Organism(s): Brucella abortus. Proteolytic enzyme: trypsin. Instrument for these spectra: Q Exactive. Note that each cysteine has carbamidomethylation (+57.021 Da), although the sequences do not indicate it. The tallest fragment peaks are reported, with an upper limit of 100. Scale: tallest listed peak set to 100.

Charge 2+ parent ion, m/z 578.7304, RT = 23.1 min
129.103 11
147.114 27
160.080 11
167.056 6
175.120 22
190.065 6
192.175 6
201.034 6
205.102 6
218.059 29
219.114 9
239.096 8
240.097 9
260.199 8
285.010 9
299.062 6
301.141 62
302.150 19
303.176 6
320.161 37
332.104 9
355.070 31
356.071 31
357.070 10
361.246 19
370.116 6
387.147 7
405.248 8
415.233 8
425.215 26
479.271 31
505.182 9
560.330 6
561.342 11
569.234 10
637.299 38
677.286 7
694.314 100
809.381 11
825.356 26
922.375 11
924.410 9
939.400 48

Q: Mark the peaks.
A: 175.120 y1; 425.215 y3; 637.299 y5; 694.314 y6; 825.356 y7; 939.400 y8; 218.059 b2; 332.104 b3; 677.286 y6-NH3; 922.375 y8-NH3; 190.065 a2

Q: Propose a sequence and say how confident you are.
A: GCNMGPDSYR
Confidence in the match: near certain

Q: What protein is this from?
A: Arginase (arcB, P0A2Y1), residues 18 to 27.